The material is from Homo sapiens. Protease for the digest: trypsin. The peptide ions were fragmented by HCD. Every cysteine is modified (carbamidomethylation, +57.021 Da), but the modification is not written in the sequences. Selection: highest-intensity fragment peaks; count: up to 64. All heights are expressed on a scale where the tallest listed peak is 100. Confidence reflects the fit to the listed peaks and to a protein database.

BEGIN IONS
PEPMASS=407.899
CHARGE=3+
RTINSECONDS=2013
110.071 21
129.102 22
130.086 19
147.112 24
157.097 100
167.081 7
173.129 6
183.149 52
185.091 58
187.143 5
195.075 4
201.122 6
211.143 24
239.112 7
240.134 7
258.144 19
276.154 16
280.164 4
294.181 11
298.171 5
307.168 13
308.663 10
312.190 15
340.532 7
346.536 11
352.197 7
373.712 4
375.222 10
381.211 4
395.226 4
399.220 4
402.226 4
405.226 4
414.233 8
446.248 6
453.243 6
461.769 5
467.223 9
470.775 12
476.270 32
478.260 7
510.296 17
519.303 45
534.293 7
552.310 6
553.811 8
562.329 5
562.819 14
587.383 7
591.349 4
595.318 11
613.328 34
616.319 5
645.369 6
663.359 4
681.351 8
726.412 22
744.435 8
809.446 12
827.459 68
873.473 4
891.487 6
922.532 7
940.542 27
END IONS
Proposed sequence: PSPLTLHTVQ[Deamidated]K
Assignment confidence: 99%
Could also be: none
PTMs: deamidation on Q10; Elemental formula: C55H92N14O17; Theoretical neutral mass: 1220.6765 Da; Explained intensity: 88%; Species: Homo sapiens; Precursor neutral mass: 1220.675 Da; Residues whose order the peaks leave open: none
Interpreted peaks: 147.112 is y1 +K, 276.154 is y2 +Q[Deamidated], 375.222 is y3 +V, 476.270 is y4 +T, 613.328 is y5 +H, 307.168 is y5++, 726.412 is y6 +L, 827.459 is y7 +T, 414.233 is y7++, 940.542 is y8 +L, 470.775 is y8++, 519.303 is y9++ +P, 346.536 is y9+++, 562.819 is y10++ +S, 185.091 is b2 +PS, 395.226 is b4 +PL, 373.712 is b7++ +TLH, 129.102 is y1-H2O, 130.086 is y1-NH3, 258.144 is y2-H2O, 595.318 is y5-H2O, 809.446 is y7-H2O, 405.226 is y7-H2O++, 922.532 is y8-H2O, 461.769 is y8-H2O++, 510.296 is y9-H2O++, 553.811 is y10-H2O++, 167.081 is b2-H2O, 478.260 is b5-H2O, 591.349 is b6-H2O, 157.097 is a2, 402.226 is parent-NH3+++, 173.129 is internal-TV-CO, 183.149 is internal-PL-CO, 201.122 is internal-TV, 211.143 is internal-PL, 239.112 is internal-HT, 294.181 is internal-PLT-H2O, 312.190 is internal-PLT, 352.197 is internal-TLH, 399.220 is internal-SPLT, 453.243 is internal-TLHT, 467.223 is internal-HTVQ[Deamidated], 562.329 is internal-PLTLH, 110.071 is immonium H